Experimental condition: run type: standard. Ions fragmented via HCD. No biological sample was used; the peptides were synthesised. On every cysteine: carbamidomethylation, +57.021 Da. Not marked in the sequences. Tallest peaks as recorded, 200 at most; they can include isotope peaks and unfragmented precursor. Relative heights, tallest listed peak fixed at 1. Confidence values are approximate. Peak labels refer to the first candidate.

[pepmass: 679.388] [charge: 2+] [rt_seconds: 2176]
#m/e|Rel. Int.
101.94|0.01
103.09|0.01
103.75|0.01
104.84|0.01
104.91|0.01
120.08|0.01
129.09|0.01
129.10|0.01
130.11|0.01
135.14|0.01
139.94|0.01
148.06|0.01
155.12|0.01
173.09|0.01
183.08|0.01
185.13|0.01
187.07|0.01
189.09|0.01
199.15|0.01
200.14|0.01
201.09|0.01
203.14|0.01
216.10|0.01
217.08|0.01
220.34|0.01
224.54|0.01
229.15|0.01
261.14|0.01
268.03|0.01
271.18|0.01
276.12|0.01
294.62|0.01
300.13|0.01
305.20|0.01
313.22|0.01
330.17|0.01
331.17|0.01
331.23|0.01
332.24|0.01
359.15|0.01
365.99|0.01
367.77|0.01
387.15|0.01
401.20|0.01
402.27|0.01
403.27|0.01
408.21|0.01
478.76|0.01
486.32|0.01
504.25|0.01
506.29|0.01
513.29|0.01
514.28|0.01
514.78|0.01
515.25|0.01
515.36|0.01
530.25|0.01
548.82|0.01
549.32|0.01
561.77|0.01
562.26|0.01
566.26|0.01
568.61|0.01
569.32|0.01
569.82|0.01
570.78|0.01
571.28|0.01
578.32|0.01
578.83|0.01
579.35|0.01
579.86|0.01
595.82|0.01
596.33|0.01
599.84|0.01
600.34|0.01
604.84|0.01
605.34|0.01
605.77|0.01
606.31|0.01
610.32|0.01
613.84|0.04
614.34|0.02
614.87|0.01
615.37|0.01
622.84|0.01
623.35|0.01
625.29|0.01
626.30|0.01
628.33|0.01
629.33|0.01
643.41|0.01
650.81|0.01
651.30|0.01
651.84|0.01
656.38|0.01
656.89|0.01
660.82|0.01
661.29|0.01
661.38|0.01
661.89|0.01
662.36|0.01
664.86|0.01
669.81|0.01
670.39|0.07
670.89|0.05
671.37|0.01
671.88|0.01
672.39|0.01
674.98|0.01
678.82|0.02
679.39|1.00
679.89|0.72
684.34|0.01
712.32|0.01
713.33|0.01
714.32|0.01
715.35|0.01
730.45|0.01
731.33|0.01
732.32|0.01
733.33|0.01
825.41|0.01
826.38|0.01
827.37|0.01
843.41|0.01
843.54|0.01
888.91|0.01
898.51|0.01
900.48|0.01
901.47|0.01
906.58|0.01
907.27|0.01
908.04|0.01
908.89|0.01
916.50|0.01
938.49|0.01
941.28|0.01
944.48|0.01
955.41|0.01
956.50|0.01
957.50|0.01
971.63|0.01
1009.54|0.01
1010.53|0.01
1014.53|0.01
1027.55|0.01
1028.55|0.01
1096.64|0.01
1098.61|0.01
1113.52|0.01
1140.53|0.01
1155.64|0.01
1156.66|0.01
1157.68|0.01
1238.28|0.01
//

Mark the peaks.
173.09 [a2], 183.08 [b2-18], 185.13 [y2-18], 187.07 [internal GE], 200.14 [internal AK], 201.09 [b2], 203.14 [y2], 216.10 [internal SQ], 271.18 [internal AKA], 313.22 [y3-18], 331.23 [y3], 332.24 [y3 isotope], 387.15 [b4], 402.27 [y4], 403.27 [y4 isotope], 478.76 [b9^2], 486.32 [y9^2], 514.28 [b10^2], 514.78 [b10^2 isotope], 515.25 [b5], 515.36 [y5], 569.32 [b11-18^2], 569.82 [b11-18^2 isotope], 578.32 [b11^2], 578.83 [b11^2 isotope], 579.35 [y11^2], 600.34 [a6], 604.84 [b12-18^2], 605.34 [b12-18^2 isotope], 610.32 [b6-18], 613.84 [b12^2], 614.34 [b12^2 isotope], 614.87 [y12^2], 615.37 [y12^2 isotope], 628.33 [b6], 629.33 [b6 isotope], 643.41 [y6], 670.39 [precursor-18^2], 670.89 [precursor-18^2 isotope], 679.39 [precursor^2], 679.89 [precursor^2 isotope], 730.45 [y7], 825.41 [b8-18], 843.54 [y8], 938.49 [b9-18], 956.50 [b9], 957.50 [b9 isotope], 971.63 [y9], 1009.54 [b10-18], 1010.53 [b10-18 isotope], 1027.55 [b10], 1028.55 [b10 isotope], 1155.64 [b11], 1157.68 [y11]

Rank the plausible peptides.
EAGEKLSQIAKAL, probability 0.99